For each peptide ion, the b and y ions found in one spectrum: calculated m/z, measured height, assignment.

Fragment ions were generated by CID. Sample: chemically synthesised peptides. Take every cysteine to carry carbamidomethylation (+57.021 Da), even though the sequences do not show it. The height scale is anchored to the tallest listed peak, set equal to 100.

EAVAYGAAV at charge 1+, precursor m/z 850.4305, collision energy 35
• 480.245 = 10 y5
• 534.256 = 8 b5
• 551.282 = 7 y6
• 591.277 = 6 b6
• 650.351 = 4 y7
• 662.314 = 46 b7
• 733.352 = 100 b8

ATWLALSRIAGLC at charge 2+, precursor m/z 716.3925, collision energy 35
• 292.133 = 6 y2
• 349.154 = 32 y3
• 420.191 = 12 y4
• 533.275 = 8 y5
• 542.319 = 5 b10^2
• 543.293 = 2 b5
• 570.830 = 16 b11^2
• 627.372 = 25 b12^2
• 630.350 = 2 y11^2
• 656.377 = 8 b6
• 680.874 = 8 y12^2
• 689.376 = 19 y6
• 743.409 = 4 b7
• 776.408 = 4 y7
• 889.492 = 7 y8
• 899.510 = 12 b8
• 960.530 = 2 y9
• 1012.594 = 27 b9
• 1083.631 = 100 b10
• 1140.652 = 14 b11
• 1253.736 = 74 b12

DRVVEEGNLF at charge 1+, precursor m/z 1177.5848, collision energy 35
• 470.272 = 1 b4
• 599.315 = 8 b5
• 728.357 = 13 b6
• 785.379 = 2 b7
• 899.422 = 6 b8
• 1012.506 = 19 b9
• 1062.558 = 100 y9